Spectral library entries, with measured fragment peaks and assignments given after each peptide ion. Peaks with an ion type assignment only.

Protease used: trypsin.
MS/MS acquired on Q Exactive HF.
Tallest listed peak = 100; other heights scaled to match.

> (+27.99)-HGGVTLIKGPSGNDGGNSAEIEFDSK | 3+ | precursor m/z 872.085
120.081 35 immonium F
129.102 100 y1-H2O
130.086 23 y1-NH3
138.066 12 a1
147.113 34 y1
159.077 13 int. SA
166.062 61 b1
187.144 18 int. TL-CO
195.087 18 a2
201.087 10 int. AE
215.139 26 int. TL
216.135 19 y2-H2O
223.083 40 b2
234.145 82 y2
243.134 15 int. EI
252.109 8 a3
262.093 20 b3-H2O
280.104 95 b3
349.171 30 y3
351.177 41 a4
379.172 59 b4
462.209 60 b5-H2O
471.184 10 int. PSGND
480.220 40 b5
496.240 39 y4
575.295 52 b6-H2O
593.300 30 b6
607.271 15 y5-H2O
625.283 53 y5
678.394 17 a7
688.378 14 b7-H2O
706.385 24 b7
738.364 33 y6
867.415 17 y7
1253.559 11 y12
1254.573 11 y12 isotope
Confidence: 0.85

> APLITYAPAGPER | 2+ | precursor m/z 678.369
136.076 13 immonium Y
141.102 45 a2
155.082 5 int. GP
169.097 80 b2
175.119 26 y1
183.149 32 int. PL-CO
187.144 9 int. IT-CO
197.129 7 int. IT-H2O
199.108 7 int. PE-CO
211.144 47 int. PL
215.138 12 int. IT
226.119 6 int. PAG
227.101 6 int. PE
264.170 7 b3-H2O
282.181 60 b3
324.228 14 int. PLI
336.156 6 int. TYA
367.272 14 a4
384.185 7 y3-NH3
395.266 8 b4
441.209 10 y4-NH3
458.237 7 y4
609.297 17 y6-NH3
626.325 59 y6
680.333 5 y7-NH3
697.362 40 y7
860.426 46 y8
961.474 100 y9
1074.556 37 y10
1187.643 19 y11
Confidence: 0.99

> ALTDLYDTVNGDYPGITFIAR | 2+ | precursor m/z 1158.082
136.076 19 immonium Y
157.133 36 a2
175.119 25 y1
185.128 37 b2
201.123 13 int. TV
215.139 9 int. LT
217.081 19 int. TD
229.119 11 int. DL
246.155 17 y2
268.165 12 b3-H2O
277.153 7 int. LY
279.097 6 int. YD
286.176 8 b3
312.155 12 int. LTD-H2O
330.166 39 int. LTD
359.240 10 y3
362.134 8 int. YDT-H2O
369.214 5 int. PGIT
380.142 6 int. YDT
383.191 18 b4-H2O
392.180 12 int. DLY
401.201 43 b4
486.292 14 a5
493.230 8 int. TDLY
496.274 8 b5-H2O
506.305 15 y4
514.289 18 b5
516.282 5 int. PGITF
607.357 30 y5
677.355 7 b6
777.455 6 y7
874.513 76 y8
1037.575 100 y9
1152.610 8 y10
1209.620 27 y11
1306.623 10 y12-NH3
1323.667 52 y12
1422.724 15 y13
1523.789 17 y14
1638.824 23 y15
1801.855 16 y16
Confidence: 0.99